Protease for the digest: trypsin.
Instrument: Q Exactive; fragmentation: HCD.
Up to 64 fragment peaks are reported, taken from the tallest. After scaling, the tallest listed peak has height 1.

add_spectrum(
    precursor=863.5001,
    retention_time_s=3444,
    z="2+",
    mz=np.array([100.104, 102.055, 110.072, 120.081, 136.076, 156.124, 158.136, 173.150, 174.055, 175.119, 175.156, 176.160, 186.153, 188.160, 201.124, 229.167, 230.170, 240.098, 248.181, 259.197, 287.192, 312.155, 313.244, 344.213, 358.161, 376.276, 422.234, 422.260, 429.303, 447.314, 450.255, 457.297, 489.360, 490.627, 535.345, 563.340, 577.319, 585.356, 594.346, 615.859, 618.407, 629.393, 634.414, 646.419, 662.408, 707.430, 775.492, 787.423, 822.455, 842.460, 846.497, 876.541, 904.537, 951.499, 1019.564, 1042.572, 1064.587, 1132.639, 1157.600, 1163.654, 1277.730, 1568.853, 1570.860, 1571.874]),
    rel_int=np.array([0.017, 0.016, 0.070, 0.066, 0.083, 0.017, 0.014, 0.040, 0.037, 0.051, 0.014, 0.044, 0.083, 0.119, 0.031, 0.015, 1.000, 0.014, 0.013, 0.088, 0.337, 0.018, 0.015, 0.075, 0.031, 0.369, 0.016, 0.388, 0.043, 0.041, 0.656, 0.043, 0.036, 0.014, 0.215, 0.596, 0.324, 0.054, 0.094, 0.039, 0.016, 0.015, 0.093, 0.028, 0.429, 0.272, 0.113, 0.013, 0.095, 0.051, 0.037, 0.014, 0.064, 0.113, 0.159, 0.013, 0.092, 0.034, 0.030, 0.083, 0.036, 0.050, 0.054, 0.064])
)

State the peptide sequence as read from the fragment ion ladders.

Precursor (2+) at m/z 863.5001: neutral mass 1724.986 Da.

We read the y series from the C-terminus, starting from water plus a proton (19.018):
y1 376.276: +357.258 = K(+229.16)
y? 594.346: +218.070 = a gap (could be A + M(+15.99), or M + S, in either order)
y? 707.430: +113.084 = L/I
y? 822.455: +115.025 = D
y? 951.499: +129.044 = E
y? 1064.587: +113.088 = L/I
y? 1163.654: +99.067 = V
The gap from the last y ion to the whole peptide (MH+) is 562.34, which corresponds to a gap, not read here

b series, N-terminal end first, starting from the mass of a proton (1.007):
b1 287.192: +286.185 = G with the terminal +229.16
b2 450.255: +163.063 = Y
b3 563.340: +113.085 = L/I
b4 662.408: +99.068 = V
b5 775.492: +113.084 = L/I
b6 904.537: +129.045 = E
b7 1019.564: +115.027 = D
b8 1132.639: +113.075 = L/I
What is left from the last b ion to MH+ less water: 575.34 = a gap, not read here

So far the sequence reads (+229.16)-GYLVLEDL<218.070>K(+229.16), with masses in place of the unread parts. Read L as L or I.

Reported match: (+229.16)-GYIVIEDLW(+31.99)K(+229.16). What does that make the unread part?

218.070: W(+31.99), 218.069 by calculation
The whole peptide comes to 1724.975 Da, against 1724.986 measured.

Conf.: strong, 90%
Peak assignments: 102.055 (immonium E) | 136.076 (immonium Y) | 230.170 (intact tag) | 259.197 (a1) | 287.192 (b1) | 358.161 (int IED) | 376.276 (y1) | 422.260 (a2) | 450.255 (b2) | 535.345 (a3) | 563.340 (b3) | 577.319 (y2-NH3) | 594.346 (y2) | 634.414 (a4) | 662.408 (b4) | 707.430 (y3) | 775.492 (b5) | 822.455 (y4) | 876.541 (a6) | 904.537 (b6) | 951.499 (y5) | 1019.564 (b7) | 1064.587 (y6) | 1132.639 (b8) | 1163.654 (y7)